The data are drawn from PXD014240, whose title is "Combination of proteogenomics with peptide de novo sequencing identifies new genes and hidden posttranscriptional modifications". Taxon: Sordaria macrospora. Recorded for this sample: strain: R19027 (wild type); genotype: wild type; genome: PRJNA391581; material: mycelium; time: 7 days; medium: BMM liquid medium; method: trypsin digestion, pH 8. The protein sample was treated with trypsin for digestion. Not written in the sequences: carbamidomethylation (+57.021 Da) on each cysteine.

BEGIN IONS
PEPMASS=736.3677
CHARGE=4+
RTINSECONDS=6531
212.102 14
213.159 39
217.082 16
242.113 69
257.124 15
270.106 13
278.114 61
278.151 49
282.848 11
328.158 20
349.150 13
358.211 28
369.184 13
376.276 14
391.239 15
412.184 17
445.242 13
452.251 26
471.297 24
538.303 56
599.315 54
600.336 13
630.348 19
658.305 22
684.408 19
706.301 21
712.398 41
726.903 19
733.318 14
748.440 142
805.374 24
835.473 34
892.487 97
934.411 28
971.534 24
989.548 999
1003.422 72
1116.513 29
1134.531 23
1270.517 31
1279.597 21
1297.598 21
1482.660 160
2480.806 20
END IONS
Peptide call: VLSEDNFESLYNAAASEIPGSPIFIMK
Chance of being right: 0.99
Calculated mass: 2941.4419 Da
Error: -0.1 ppm
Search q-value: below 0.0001
Protein: Biotin carboxylase (SMACR_09567, A0A8S8ZG96)
Residues: 257-283
Species: Sordaria macrospora
Order not fixed by the main ion series: V1-L2, S3-N6, S9-L10, N12-A13, A14-I18, P22-I23, M26-K27
Peak assignments: b(2) 213.16; SE internal 217.08; PGS internal 242.11; NAA internal 257.12; YN internal 278.11; y(2) 278.15; NAAA internal 328.16; YNA internal 349.15; PIF internal 358.21; y(3) 391.24; SPIF internal 445.24; PGSPI internal 452.25; PIFI internal 471.30; y(4) 538.30; PGSPIF internal 599.32; b(6) 658.31; y(6) 748.44; b(7) 805.37; y(7) 835.47; y(8) 892.49; b(8) 934.41; y(9)-H2O 971.53; y(9) 989.55; b(9)-H2O 1003.42; b(10)-H2O 1116.51; b(10) 1134.53; b(11)-H2O 1279.60; b(11) 1297.60; b(13) 1482.66